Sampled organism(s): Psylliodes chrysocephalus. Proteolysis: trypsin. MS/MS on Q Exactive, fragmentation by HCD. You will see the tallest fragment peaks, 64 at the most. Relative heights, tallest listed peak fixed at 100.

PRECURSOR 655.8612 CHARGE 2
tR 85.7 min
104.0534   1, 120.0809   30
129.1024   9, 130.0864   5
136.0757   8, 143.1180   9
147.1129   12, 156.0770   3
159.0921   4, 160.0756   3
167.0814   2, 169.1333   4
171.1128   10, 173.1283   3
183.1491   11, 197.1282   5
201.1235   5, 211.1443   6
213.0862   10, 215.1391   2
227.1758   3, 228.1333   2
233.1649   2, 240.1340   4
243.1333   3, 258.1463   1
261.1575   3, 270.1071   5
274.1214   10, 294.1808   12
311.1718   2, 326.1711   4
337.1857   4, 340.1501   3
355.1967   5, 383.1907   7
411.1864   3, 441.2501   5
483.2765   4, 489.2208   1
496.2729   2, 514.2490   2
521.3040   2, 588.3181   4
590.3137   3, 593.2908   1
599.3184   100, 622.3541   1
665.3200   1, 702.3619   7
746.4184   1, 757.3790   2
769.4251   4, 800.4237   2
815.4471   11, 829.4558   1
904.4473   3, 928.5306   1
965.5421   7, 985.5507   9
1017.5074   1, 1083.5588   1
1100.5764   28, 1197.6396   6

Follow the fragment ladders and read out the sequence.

A precursor at m/z 655.8612 with charge 2+ means a neutral mass of 1309.708 Da.

The y ladder begins at 19.018 (water plus a proton) and is read from the C-terminus:
y1 147.1129: +128.0951 = K
y2 294.1808: +147.0679 = F
y3 441.2501: +147.0693 = F
y4 588.3181: +147.0680 = F
y5 702.3619: +114.0438 = N
y6 815.4471: +113.0852 = L/I
y7 928.5306: +113.0835 = L/I
y8 985.5507: +57.0201 = G
y9 1100.5764: +115.0257 = maybe D
y10 1197.6396: +97.0632 = P
The last y ion falls 113.08 short of MH+, which corresponds to L/I

The b ions, taken from the N-terminus, build up from a proton (1.007):
b2 211.1443: +210.1370 = tentatively L/I + P, order unknown
b3 326.1711: +115.0268 = maybe D
b4 383.1907: +57.0196 = G
b5 496.2729: +113.0822 = L/I

Putting the steps together: LP{115.0268}GLLNFFFK. This is not a full sequence. Any L could be I.

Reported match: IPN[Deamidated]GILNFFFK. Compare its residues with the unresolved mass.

N[Deamidated] accounts for the 115.0268 gap (calc. 115.027).
Calculated mass 1309.707 Da; observed 1309.708 Da.

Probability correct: 0.99
Fragment ions: imm(F) 120.0809 | y1-H2O 129.1024 | y1-NH3 130.0864 | internal-GI-CO 143.1180 | y1 147.1129 | internal-GI 171.1128 | a2 183.1491 | b2 211.1443 | internal-PN[Deamidated] 213.0862 | internal-IL 227.1758 | internal-LN 228.1333 | internal-PN[Deamidated]G 270.1071 | y2 294.1808 | b3 326.1711 | a4 355.1967 | b4 383.1907 | y3 441.2501 | b5 496.2729 | y4 588.3181 | y10 2+ 599.3184 | y5 702.3619 | y6 815.4471 | y7 928.5306 | y8 985.5507 | y9-NH3 1083.5588 | y9 1100.5764 | y10 1197.6396